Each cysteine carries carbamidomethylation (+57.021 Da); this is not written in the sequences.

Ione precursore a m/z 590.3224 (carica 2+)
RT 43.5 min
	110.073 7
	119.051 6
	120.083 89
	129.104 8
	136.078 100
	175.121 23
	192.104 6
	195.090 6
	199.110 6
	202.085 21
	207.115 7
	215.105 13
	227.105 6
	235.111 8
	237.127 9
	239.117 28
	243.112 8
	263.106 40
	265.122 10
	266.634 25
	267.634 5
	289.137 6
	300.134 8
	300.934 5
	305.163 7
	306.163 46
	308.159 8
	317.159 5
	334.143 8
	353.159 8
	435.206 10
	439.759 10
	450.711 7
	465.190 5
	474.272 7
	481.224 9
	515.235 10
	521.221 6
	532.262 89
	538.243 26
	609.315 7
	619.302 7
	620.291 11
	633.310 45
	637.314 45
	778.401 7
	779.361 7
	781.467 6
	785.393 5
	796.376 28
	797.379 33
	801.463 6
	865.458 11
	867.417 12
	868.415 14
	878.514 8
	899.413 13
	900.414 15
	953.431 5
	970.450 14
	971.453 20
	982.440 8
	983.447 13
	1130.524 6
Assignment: VDSPTYLGLSK
P(correct): 60%
Lower-ranked matches: something unlisted (confidence 40%)
Precursor neutral mass: 1178.630 Da
Fragment annotation: [(878.514, "y8"), (439.759, "y8^2"), (215.105, "b2"), (474.272, "y9-H2O^2"), (532.262, "y10-NH3^2"), (136.078, "imm(Y)")]

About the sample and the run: Experimental condition: material: bacterial cells; medium: meat simulation medium; time: exponential growth phase. Digestion was done with trypsin. Note that the data were acquired on Q Exactive HF-X with HCD fragmentation.